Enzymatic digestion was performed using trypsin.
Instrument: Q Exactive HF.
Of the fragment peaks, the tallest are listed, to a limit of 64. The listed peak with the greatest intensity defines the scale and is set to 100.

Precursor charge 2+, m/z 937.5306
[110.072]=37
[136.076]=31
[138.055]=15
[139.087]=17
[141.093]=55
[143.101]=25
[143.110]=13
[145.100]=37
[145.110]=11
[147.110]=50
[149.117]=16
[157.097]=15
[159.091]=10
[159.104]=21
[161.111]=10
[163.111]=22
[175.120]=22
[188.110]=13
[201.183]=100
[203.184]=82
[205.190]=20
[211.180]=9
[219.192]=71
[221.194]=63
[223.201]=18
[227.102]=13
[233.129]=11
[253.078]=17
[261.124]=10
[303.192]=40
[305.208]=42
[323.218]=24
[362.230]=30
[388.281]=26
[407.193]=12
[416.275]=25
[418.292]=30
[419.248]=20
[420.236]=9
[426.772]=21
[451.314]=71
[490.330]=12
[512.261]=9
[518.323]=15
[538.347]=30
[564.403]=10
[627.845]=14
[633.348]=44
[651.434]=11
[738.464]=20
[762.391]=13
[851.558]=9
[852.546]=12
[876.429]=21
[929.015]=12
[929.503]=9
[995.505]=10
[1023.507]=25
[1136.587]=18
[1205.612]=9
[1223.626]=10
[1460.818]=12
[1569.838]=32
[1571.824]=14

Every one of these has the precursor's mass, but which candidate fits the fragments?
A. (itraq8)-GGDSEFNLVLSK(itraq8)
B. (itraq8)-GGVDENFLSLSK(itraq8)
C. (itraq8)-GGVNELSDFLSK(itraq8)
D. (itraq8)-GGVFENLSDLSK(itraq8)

Answer B: (itraq8)-GGVDENFLSLSK(itraq8). The b and y ion matches total 6 for A, 14 for B, 7 for C and 7 for D.

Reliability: firm
Peak assignments: b1 362.23, b2 419.25, y1 451.31, a3 490.33, b3 518.32, y2 538.35, b4 633.35, y3 651.43, y4 738.46, b5 762.39, y5 851.56, b6 876.43, precursor-17(2+) 929.02, a7 995.51, b7 1023.51, b8 1136.59, b9-18 1205.61, b9 1223.63